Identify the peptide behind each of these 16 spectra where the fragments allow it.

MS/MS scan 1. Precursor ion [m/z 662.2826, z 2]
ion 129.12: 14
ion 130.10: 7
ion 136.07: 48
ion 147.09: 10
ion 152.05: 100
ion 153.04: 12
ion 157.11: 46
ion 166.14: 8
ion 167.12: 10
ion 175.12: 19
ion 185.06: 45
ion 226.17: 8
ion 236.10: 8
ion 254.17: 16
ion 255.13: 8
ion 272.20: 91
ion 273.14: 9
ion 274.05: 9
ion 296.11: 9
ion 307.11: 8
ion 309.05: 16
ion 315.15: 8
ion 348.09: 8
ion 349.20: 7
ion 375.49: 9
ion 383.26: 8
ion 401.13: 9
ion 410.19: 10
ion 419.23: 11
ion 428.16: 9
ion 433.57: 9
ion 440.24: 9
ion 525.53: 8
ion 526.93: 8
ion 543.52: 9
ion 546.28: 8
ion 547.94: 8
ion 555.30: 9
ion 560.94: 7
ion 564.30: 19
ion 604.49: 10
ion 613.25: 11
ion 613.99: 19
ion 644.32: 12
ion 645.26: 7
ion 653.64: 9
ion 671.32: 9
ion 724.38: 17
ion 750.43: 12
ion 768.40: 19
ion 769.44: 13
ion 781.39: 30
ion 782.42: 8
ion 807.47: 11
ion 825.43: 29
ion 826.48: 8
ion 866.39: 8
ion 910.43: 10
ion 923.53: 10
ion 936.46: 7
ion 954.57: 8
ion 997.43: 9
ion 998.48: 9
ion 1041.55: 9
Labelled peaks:
ion	m/z
y2+	272.20
a2+	157.11
b2+	185.06
y9-H3PO4+	825.43
y8-H3PO4+	768.40
y1+	175.12
b3-H2O+ or y2-H2O+	254.17
precursor-H3PO4++	613.25
y9+	923.53
b2-H2O+	167.12
b5-H2O+	440.24
y11-H3PO4+	1041.55
y7-H3PO4+	671.32
b4+	401.13
b6+	555.30
y8+	866.39
b4-H2O+	383.26
y10-H3PO4+ or b11-H3PO4+	954.57
y10++	526.93
y9-H3PO4+ isotope	826.48
Possible identities: {"SPSEGPGATTS[+79.9663]PR": "90%", "SPSEGPGATT[+79.9663]SPR": "5%"}

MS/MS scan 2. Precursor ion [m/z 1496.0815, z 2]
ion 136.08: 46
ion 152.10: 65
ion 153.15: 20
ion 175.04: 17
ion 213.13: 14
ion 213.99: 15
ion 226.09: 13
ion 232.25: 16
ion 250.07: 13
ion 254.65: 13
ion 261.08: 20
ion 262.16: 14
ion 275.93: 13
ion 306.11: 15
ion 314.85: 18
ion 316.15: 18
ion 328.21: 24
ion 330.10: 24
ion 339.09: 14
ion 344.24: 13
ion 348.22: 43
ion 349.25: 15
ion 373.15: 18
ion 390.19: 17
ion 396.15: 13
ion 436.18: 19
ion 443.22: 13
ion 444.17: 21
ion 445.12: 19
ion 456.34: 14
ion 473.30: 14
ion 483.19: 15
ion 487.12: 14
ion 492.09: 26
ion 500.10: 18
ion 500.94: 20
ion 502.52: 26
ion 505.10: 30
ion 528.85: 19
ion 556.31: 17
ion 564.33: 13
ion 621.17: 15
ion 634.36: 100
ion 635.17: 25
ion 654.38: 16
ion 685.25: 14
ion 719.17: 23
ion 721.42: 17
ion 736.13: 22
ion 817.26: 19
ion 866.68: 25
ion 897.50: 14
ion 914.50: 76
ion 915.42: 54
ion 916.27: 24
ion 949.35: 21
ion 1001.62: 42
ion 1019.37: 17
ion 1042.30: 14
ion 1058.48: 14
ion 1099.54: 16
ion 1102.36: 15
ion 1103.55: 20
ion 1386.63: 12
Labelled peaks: none
Possible identities: no peptide assigned

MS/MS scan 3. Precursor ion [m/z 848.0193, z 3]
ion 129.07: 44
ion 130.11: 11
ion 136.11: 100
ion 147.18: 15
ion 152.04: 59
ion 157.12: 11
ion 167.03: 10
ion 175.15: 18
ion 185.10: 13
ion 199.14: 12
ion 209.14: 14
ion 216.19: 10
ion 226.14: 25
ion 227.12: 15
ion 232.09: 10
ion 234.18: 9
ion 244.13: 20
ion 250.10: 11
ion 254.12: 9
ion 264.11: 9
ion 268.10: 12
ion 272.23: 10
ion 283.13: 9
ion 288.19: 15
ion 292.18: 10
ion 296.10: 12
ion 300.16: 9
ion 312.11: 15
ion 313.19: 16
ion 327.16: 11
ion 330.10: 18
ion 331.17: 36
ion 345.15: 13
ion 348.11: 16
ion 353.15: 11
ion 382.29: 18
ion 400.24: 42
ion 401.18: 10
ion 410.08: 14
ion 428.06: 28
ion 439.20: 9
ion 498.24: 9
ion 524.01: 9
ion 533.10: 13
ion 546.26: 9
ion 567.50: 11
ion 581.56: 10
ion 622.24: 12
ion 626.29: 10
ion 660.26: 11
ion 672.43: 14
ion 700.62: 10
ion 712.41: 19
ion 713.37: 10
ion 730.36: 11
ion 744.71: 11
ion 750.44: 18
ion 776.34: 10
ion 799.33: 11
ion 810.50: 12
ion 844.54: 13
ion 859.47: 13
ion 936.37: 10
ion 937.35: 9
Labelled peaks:
ion	m/z
y1-H2O+	129.07
y4-H3PO4+	400.24
y3+	331.17
b2-H2O+	226.14
b2+	244.13
y7-H3PO4+	712.41
y3-H2O+	313.19
y1+	147.18
b3+	345.15
y7+ or y14-H2O++	810.50
b6+	660.26
b3-H2O+	327.16
y4-H3PO4+ isotope	401.18
a2+ or y2-H2O+	216.19
y5+	626.29
y9-H3PO4+	936.37
y2+	234.18
y4+	498.24
Possible identities: {"DKTESVTSGPLS[+79.9663]PEGS[+79.9663]PSKS[+79.9663]PSK": "50%", "DKTESVTS[+79.9663]GPLSPEGS[+79.9663]PSKS[+79.9663]PSK": "10%", "DKTESVTSGPLS[+79.9663]PEGS[+79.9663]PS[+79.9663]KSPSK": "10%", "DKTESVT[+79.9663]SGPLSPEGS[+79.9663]PSKS[+79.9663]PSK": "5%"}

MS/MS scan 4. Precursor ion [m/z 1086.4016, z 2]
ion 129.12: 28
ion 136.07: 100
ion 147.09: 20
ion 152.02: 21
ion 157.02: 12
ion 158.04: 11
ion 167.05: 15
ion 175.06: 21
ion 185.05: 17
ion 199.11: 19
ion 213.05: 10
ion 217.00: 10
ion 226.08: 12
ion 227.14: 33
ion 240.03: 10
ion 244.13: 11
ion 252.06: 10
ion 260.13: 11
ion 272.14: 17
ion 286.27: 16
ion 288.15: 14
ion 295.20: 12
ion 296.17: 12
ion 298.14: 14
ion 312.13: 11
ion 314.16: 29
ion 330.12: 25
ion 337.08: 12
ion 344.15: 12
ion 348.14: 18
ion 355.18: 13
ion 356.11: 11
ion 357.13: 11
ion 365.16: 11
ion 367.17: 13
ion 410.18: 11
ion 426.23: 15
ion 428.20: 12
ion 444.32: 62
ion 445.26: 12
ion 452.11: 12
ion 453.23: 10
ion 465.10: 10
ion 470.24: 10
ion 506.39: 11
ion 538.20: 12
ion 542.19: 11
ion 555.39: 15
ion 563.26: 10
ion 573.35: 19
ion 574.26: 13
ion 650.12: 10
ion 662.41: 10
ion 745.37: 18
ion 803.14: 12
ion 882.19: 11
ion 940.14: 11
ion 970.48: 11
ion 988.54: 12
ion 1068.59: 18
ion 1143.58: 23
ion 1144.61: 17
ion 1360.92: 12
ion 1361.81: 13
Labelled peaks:
ion	m/z
y4+	444.32
y1-H2O+	129.12
y3-NH3+	330.12
y11-H3PO4+	1143.58
y1+	147.09
b2-H2O+	199.11
y5+	573.35
y7+	745.37
y11-H3PO4+ isotope	1144.61
y4-H2O+	426.23
y5-H2O+	555.39
y4+ isotope	445.26
y2+	260.13
b5-H3PO4+	470.24
b2+	217.00
Possible identities: {"ESSS[+79.9663]PESFGT[+79.9663]EEGDEPSLK": "45%", "ESS[+79.9663]SPESFGT[+79.9663]EEGDEPSLK": "15%", "ESSS[+79.9663]PES[+79.9663]FGTEEGDEPSLK": "15%", "ESSSPES[+79.9663]FGT[+79.9663]EEGDEPSLK": "5%"}

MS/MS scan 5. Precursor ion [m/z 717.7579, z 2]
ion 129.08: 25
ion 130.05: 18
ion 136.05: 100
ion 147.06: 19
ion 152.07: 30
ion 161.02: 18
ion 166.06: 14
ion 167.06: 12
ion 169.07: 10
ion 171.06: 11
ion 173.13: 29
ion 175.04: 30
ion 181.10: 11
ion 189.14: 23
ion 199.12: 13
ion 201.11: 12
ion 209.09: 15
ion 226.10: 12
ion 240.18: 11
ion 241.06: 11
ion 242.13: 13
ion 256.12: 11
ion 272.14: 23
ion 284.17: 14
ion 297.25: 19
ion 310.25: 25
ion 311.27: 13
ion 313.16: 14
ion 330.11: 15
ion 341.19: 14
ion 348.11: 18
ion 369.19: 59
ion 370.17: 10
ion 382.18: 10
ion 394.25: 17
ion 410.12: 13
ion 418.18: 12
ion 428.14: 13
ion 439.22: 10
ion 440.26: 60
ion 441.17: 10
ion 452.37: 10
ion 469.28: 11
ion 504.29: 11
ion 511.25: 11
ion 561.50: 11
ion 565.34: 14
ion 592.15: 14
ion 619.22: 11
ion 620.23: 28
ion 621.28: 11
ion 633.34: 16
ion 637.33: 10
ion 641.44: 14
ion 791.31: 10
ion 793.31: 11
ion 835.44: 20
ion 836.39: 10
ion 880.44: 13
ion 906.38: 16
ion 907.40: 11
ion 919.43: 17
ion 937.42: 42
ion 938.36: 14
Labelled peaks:
ion	m/z
immonium Y	136.05
y1-H2O+	129.08
y2+	310.25
b2+	189.14
y1+	147.06
a2+	161.02
b3-H2O+	284.17
b4-H2O+	341.19
b5-H3PO4+	428.14
b2-H2O+	171.06
y3+	439.22
y5-H3PO4+	637.33
Possible identities: {"TSIGS[+79.9663]SSS[+79.9663]EEYK": "25%", "TS[+79.9663]IGSSSS[+79.9663]EEYK": "15%", "T[+79.9663]SIGSSSS[+79.9663]EEYK": "10%", "TS[+79.9663]IGSS[+79.9663]SSEEYK": "5%"}

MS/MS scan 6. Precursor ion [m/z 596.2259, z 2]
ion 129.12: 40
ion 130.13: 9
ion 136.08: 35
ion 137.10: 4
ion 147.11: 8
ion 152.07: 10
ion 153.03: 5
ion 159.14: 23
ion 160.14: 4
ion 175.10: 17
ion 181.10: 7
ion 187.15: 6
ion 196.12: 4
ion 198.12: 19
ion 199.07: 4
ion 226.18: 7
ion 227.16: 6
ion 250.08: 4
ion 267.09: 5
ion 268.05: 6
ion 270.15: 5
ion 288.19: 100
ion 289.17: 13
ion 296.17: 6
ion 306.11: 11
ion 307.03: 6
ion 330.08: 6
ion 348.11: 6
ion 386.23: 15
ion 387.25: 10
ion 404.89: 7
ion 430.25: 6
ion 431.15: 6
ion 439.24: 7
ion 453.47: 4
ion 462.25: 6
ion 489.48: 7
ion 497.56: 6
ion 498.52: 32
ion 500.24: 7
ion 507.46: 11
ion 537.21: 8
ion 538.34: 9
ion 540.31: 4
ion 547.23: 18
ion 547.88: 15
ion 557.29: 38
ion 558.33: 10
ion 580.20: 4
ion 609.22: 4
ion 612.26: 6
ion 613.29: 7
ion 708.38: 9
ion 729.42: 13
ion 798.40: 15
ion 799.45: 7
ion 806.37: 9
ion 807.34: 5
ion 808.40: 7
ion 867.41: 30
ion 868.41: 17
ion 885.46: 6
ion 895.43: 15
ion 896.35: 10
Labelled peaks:
ion	m/z
y2+	288.19
y5+	557.29
b2-H3PO4+	198.12
precursor-H3PO4++	547.23
y1+	175.10
y8-H3PO4+	798.40
y3-NH3+	386.23
y7+	729.42
y8+	896.35
y5+ isotope	558.33
b8-H3PO4+	806.37
b5-H3PO4+	537.21
y4+	500.24
y8-H3PO4+ isotope	799.45
a2+	268.05
b2+	296.17
b8-H3PO4+ isotope	807.34
y5-NH3+	540.31
Possible identities: {"KS[+79.9663]S[+79.9663]GDGPDLR": "99%"}

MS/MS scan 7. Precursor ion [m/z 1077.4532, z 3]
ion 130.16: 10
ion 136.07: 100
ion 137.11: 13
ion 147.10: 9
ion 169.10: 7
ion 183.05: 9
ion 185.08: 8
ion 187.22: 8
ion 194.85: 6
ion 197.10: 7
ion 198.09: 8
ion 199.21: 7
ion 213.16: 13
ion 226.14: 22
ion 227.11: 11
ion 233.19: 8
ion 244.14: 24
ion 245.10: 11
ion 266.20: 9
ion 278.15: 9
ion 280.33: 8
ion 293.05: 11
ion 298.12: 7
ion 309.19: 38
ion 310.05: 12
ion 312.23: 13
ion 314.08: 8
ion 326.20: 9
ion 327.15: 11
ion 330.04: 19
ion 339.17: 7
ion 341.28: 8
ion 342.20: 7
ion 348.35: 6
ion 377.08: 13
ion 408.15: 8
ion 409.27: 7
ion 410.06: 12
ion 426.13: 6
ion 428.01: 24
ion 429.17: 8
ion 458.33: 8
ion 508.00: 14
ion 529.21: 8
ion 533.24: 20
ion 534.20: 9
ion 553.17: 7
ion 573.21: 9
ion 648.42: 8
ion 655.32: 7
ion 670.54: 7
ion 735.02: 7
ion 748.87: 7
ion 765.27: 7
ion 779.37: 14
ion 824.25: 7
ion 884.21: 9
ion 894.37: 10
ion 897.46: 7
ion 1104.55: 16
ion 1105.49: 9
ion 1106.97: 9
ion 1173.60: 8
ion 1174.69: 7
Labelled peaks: none
Possible identities: unknown

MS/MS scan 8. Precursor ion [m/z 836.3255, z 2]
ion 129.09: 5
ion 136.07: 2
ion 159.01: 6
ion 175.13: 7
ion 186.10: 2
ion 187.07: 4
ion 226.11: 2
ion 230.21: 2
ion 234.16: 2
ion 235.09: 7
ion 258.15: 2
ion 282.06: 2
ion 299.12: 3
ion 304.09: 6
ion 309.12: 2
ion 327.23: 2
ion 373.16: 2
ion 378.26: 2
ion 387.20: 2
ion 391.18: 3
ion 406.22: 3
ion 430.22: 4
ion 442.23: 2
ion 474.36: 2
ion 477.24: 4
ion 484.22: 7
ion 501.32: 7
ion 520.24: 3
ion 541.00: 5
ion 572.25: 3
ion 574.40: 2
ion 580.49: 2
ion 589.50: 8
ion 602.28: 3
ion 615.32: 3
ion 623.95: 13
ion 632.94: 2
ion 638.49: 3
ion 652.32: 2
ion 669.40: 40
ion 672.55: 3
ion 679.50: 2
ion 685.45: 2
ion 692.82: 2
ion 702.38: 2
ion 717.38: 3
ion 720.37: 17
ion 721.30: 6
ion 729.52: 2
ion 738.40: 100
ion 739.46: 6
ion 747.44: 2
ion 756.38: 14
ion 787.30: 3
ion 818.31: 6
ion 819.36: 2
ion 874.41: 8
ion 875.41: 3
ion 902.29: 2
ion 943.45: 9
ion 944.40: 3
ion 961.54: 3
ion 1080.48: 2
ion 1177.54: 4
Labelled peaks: none
Possible identities: no reliable match

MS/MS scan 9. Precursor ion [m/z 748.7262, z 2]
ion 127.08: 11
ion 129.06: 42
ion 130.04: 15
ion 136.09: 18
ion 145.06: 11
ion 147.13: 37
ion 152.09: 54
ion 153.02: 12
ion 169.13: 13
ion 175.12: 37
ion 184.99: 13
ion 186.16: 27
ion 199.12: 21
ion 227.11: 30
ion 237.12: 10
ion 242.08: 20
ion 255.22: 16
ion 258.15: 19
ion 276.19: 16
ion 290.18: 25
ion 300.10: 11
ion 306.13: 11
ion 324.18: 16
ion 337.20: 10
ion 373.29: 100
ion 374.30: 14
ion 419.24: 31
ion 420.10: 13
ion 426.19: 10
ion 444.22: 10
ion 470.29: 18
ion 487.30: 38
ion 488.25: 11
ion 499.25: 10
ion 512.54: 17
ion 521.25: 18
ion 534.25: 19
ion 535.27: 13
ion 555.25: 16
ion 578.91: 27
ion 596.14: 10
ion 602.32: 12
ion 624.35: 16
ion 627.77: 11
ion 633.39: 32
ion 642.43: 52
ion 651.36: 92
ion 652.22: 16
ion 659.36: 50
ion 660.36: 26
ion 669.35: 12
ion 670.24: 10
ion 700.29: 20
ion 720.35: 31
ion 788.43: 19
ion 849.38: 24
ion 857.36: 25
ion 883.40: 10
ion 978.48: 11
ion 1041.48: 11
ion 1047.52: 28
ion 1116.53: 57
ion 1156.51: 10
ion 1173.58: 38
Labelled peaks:
ion	m/z
y3+	373.29
y6+	659.36
y1-H2O+	129.06
y4+	487.30
y1+	147.13
y12++	720.35
y6+ isotope	660.36
y8-H3PO4+	857.36
b3-H2O+	242.08
y2-H2O+	258.15
y7+	788.43
y4-NH3+	470.29
y2+	276.19
y3+ isotope	374.30
y5+	602.32
b2-H2O+	127.08
y4+ isotope	488.25
b2+	145.06
b5-H3PO4+	444.22
Possible identities: {"GSDS[+79.9663]DS[+79.9663]EGDNPEK": "85%", "GS[+79.9663]DSDS[+79.9663]EGDNPEK": "15%"}

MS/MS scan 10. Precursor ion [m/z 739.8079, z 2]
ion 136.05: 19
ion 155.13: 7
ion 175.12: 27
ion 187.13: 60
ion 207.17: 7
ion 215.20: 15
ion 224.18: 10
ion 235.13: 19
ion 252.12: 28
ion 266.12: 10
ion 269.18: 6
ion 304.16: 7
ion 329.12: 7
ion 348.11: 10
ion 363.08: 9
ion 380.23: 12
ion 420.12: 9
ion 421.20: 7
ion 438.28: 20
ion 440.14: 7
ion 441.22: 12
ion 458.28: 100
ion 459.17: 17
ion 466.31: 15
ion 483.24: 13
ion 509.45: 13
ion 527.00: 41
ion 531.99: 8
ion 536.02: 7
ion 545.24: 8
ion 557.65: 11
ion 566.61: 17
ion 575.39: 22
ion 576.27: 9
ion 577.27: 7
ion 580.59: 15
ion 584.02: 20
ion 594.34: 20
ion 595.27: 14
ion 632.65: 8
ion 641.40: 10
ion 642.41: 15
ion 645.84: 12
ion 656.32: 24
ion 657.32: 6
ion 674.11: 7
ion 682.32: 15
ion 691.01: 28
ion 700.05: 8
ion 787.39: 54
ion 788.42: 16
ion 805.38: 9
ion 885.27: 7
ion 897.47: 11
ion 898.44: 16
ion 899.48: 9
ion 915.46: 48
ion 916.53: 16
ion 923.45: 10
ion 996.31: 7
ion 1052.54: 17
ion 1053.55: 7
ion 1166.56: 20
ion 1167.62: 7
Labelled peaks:
ion	m/z
y4+	458.28
a2+	187.13
y7-H3PO4+	787.39
y8-H3PO4+	915.46
y9-H3PO4++	527.00
precursor-H3PO4++	691.01
y1+	175.12
y6-H3PO4+	656.32
y10-H3PO4++	584.02
b5+	594.34
a4+	438.28
y10-H3PO4+	1166.56
y9-H3PO4+	1052.54
y4+ isotope	459.17
y8-H3PO4+ isotope	916.53
y7-H3PO4+ isotope	788.42
b4+	466.31
b2+	215.20
y4-NH3+	441.22
b8-H3PO4+	923.45
y4-H2O+	440.14
y10-H3PO4+ isotope	1167.62
y8-NH3+	996.31
y2+	304.16
y7+	885.27
b3+	329.12
y9-H3PO4+ isotope	1053.55
y6-H3PO4+ isotope	657.32
Possible identities: {"TINHQMES[+79.9663]PGER": "99%"}

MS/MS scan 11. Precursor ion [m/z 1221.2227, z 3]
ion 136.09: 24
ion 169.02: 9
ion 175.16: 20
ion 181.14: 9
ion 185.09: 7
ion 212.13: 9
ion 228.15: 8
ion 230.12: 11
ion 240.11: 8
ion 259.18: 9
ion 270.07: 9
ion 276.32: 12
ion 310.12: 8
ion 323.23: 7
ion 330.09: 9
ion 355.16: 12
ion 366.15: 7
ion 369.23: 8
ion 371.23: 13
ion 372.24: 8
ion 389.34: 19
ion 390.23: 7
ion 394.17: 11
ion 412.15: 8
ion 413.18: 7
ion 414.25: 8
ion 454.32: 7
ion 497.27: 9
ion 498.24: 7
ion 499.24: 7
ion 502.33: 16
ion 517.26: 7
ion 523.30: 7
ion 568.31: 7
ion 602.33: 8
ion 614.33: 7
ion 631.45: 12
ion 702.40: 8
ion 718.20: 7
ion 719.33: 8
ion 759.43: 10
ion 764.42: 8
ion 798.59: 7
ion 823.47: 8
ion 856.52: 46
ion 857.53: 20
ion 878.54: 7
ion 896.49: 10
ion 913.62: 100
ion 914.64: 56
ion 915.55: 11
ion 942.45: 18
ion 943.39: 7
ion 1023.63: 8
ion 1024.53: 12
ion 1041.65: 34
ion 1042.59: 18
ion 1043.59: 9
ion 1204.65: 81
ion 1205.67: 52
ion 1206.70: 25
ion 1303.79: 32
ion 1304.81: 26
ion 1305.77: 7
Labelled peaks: none
Possible identities: no confident match

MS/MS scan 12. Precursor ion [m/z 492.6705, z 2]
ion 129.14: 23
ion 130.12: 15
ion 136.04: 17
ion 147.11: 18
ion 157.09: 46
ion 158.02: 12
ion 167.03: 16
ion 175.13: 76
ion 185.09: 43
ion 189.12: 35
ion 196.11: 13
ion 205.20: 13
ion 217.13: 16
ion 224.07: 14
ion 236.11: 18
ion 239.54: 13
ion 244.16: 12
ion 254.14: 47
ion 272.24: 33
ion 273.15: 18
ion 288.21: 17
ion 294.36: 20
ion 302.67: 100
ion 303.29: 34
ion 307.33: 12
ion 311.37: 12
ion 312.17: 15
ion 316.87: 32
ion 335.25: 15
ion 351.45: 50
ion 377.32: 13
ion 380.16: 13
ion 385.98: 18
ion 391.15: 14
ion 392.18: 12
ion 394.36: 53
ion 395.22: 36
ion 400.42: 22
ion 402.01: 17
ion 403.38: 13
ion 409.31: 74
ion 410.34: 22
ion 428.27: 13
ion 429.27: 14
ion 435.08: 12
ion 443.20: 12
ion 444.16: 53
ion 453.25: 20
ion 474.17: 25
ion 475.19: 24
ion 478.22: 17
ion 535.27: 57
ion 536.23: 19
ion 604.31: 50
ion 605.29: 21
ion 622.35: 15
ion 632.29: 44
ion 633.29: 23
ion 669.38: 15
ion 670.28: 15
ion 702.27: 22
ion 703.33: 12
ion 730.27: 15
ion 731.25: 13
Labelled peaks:
ion	m/z
y1+	175.13
y3+	409.31
y5-H3PO4+	535.27
precursor-H3PO4++	444.16
b3-H3PO4+	254.14
a2+	157.09
b2+	185.09
y5+	633.29
y6-H3PO4+	702.27
y3+ isotope	410.34
y5-H3PO4+ isotope	536.23
y4-H3PO4+ or b5-H3PO4+	478.22
b2-H2O+	167.03
y2+	312.17
b4-H2O+	391.15
y6-H3PO4+ isotope	703.33
Possible identities: {"SPS[+79.9663]GS[+79.9663]PHR": "90%", "S[+79.9663]PSGS[+79.9663]PHR": "10%"}

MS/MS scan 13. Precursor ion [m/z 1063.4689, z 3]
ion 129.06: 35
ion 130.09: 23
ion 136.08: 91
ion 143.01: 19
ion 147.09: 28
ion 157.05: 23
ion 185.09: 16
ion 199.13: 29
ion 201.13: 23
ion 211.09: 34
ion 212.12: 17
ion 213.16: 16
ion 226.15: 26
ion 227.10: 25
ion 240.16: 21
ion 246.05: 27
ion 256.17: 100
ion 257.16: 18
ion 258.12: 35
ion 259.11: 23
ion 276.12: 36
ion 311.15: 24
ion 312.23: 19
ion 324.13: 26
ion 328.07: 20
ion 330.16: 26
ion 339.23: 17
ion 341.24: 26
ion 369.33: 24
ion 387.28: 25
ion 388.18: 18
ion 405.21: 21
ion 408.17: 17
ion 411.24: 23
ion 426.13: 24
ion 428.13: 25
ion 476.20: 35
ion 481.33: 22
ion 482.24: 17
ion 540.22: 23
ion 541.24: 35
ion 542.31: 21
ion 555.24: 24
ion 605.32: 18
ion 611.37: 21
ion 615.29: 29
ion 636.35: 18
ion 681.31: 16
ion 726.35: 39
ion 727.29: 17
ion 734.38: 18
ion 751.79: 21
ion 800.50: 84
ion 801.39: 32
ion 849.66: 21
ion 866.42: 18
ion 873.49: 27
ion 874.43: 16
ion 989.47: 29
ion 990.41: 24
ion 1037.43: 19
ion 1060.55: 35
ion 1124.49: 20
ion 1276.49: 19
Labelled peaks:
ion	m/z
b3+	256.17
immonium Y	136.08
y15-H3PO4++	800.50
y2+	276.12
y2-H2O+	258.12
y1-H2O+	129.06
y10-H3PO4+	1060.55
y4+	476.20
y9-H3PO4+	989.47
y1+	147.09
a4+	341.24
b4+	369.33
y15++	849.66
y3+	405.21
y12-H3PO4+	1276.49
b2+	143.01
y6+	734.38
y5+	605.32
Possible identities: {"AALIPAGLSDGQFYSPPESEAGS[+79.9663]EEEAEEK": "90%", "AALIPAGLSDGQFYSPPES[+79.9663]EAGSEEEAEEK": "5%"}

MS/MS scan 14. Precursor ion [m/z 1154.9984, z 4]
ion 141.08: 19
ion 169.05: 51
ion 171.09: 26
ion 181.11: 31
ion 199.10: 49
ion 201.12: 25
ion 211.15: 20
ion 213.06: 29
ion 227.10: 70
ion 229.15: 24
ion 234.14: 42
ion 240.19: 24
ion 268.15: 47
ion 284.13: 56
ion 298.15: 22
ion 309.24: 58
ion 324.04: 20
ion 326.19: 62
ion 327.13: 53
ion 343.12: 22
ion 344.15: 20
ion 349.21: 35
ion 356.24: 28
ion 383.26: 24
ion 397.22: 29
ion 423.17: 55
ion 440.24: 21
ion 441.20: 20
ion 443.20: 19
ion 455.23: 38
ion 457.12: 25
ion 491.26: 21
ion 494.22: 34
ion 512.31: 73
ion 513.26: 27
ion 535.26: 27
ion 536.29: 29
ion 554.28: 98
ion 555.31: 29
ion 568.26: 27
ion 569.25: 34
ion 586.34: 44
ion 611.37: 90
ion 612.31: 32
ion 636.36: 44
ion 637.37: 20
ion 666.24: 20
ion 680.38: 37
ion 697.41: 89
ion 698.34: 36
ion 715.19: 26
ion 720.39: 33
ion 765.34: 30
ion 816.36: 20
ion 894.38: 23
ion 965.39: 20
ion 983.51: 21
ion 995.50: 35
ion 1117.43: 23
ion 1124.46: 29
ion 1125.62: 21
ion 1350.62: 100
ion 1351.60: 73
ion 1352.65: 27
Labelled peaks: none
Possible identities: not identified

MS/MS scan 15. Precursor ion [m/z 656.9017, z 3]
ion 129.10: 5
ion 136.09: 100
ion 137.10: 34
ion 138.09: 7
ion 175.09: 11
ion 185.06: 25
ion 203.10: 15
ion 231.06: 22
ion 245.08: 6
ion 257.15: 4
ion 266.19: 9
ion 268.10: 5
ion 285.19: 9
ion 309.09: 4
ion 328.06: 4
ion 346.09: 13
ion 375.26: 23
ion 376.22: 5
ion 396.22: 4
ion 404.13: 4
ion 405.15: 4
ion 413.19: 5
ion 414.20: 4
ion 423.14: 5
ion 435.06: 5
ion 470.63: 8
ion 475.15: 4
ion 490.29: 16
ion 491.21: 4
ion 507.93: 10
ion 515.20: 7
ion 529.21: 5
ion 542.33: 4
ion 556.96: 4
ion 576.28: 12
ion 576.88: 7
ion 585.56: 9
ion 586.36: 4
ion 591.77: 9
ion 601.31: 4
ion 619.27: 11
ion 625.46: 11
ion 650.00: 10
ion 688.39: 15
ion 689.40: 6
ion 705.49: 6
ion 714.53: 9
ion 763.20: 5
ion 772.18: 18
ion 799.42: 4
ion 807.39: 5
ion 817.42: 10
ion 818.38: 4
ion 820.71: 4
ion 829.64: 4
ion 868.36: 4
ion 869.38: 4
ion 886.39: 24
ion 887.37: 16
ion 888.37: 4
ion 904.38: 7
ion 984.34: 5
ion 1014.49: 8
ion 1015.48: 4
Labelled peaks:
ion	m/z
y3+	375.26
b2+	231.06
y4+	490.29
a2+	203.10
y6-H3PO4+	688.39
b3+	346.09
y5+	619.27
y1+	175.09
y10-H3PO4++	625.46
y7-H3PO4+	817.42
y6-H3PO4+ isotope	689.40
y8-H3PO4+	984.34
y3+ isotope	376.22
b7-H2O+	869.38
y5-H2O+	601.31
y7-H3PO4+ isotope	818.38
y4+ isotope	491.21
b4+	475.15
y9-H3PO4++	556.96
b3-H2O+	328.06
Possible identities: {"DDDEFHKS[+79.9663]ES[+79.9663]EDSIR": "99%"}

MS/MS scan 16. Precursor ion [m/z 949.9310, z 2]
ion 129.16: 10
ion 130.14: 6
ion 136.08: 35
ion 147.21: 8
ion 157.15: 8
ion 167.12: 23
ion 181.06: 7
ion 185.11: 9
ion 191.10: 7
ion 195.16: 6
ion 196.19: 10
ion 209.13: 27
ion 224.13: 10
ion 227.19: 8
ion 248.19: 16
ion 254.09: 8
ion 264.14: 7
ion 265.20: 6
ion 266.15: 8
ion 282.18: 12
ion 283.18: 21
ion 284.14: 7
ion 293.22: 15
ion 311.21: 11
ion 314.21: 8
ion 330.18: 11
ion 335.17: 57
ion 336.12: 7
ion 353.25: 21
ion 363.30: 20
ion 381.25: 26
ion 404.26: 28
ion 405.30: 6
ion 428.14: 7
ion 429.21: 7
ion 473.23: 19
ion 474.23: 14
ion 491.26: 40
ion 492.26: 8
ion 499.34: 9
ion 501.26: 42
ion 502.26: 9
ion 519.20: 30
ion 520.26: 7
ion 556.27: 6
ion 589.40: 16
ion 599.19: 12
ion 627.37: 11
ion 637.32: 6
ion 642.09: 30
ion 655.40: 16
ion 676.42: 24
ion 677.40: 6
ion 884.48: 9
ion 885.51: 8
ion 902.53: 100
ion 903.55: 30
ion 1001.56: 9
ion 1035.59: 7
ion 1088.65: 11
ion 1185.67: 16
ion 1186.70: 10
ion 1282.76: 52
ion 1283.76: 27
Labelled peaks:
ion	m/z
y9+	902.53
b4-H2O+	335.17
y13+	1282.76
y10++	501.26
y9+ isotope	903.55
y13++	642.09
b6-H3PO4+	519.20
y4+	404.26
y13+ isotope	1283.76
b2+	209.13
y7+	676.42
b4+	353.25
y6+	589.40
y12+	1185.67
y2+ or b3-H2O+	248.19
b6-H2O+	599.19
y11+	1088.65
y1-H2O+	129.16
y12+ isotope	1186.70
y10+	1001.56
y9-H2O+	884.48
y1+	147.21
b3+	266.15
b6-H3PO4+ isotope	520.26
a2+	181.06
b2-H2O+	191.10
y7+ isotope	677.40
y4+ isotope	405.30
Possible identities: {"[-17.0265]-QPGSPS[+79.9663]PPSVPESGQGVTK": "80%", "[-17.0265]-QPGS[+79.9663]PSPPSVPESGQGVTK": "20%"}

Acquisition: The sample originates from Mus musculus. Instrument = Orbitrap Fusion Lumos. Fragment m/z values are accurate only to about 0.5.